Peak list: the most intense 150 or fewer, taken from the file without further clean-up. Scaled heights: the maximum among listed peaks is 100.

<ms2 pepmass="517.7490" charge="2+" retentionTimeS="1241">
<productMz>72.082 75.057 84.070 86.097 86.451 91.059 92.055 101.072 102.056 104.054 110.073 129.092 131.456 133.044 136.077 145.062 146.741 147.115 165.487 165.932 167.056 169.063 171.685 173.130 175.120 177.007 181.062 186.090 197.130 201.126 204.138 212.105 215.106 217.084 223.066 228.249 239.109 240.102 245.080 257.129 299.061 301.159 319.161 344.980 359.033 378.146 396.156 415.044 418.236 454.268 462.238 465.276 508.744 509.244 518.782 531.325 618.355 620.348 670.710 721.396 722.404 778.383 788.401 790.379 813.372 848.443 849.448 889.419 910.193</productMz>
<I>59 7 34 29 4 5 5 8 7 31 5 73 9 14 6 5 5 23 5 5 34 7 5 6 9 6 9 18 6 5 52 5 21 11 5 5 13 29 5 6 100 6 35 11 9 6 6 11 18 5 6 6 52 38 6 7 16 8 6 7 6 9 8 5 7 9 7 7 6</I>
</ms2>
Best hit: QQC(+57.02)SLVDGK - confident, 99%
Calculated monoisotopic mass: 1033.4862 Da | Error: -2.7 ppm | Explained intensity: 28% | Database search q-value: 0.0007 | From protein: Glucose-1-phosphatase (agp, P19926) | Residues: 200-208 | Taxon: Escherichia coli | Stretches of unproven order: V6-D7
Fragment ions:
147.115	y1
204.138	y2
418.236	y4
531.325	y5
618.355	y6
778.383	y7
257.129	b2
301.159	y3-H2O
889.419	y8-NH3
240.102	b2-NH3
813.372	b7-H2O
101.072	a1
72.082	Imm-V
86.097	Imm-L/I
133.044	Imm-C(cam)

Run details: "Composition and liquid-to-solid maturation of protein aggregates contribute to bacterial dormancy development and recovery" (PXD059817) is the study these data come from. Species of origin: Escherichia coli. Recorded for this sample: material: cells; extract: insoluble protein aggregates (detergent-washed pellet). Proteins were digested with trypsin. MS instrument: Q Exactive HF.